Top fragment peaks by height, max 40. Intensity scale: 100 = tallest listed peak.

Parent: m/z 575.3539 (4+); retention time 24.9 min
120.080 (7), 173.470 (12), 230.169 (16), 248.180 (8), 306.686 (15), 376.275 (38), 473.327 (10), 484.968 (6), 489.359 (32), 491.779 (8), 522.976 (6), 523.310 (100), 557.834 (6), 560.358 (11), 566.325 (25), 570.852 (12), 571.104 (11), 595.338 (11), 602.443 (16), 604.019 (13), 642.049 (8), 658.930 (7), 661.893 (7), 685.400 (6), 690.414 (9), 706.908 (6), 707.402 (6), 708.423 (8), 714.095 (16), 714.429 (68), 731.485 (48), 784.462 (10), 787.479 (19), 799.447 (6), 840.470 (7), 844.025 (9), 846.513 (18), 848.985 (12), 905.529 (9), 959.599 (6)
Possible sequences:
* [+229.1629]-RPEIGAEK[+229.1629]IDELLK[+229.1629]	99%
Formula: C95[13C]12H183N22[15N]3O29; Calculated mass: 2297.3927 Da; Precursor error: -2.7 ppm; Cleavages seen: 9 of 13; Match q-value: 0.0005; Protein match: Elongation factor Tu (CTHT_0065730, G0SGB5); Protein's organism: Chaetomium thermophilum; Neutral mass: 2297.386 Da
Peak identities:
230.169 → whole tag
306.686 → b3^2+
376.275 → y1
484.968 → b9^3+
489.359 → y2
491.779 → b7^2+
523.310 → b10^3+
566.325 → b11^3+
570.852 → precursor-H2O^4+
571.104 → precursor-NH3^4+
595.338 → b3-NH3
602.443 → y3
604.019 → b12^3+
658.930 → y7^2+
661.893 → b8-NH3^2+
708.423 → b4-NH3
731.485 → y4
784.462 → b10^2+
787.479 → y10^2+
840.470 → b11-NH3^2+
844.025 → y11^2+
846.513 → y5
848.985 → b11^2+
905.529 → b12^2+
959.599 → y6

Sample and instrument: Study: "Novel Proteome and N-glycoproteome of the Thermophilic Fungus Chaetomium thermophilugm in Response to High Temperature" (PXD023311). The sample comes from Thermochaetoides thermophila. Sample details: strain: CGMCC 3.17990; material: mycelium; medium: CCM medium; time: 3 days growth; temperature: 30, 50 and 55 °C mixed in one TMT set; fraction: 5. The proteins were cleaved with trypsin. The mass spectrometer used was Q Exactive Plus, with HCD as the fragmentation method.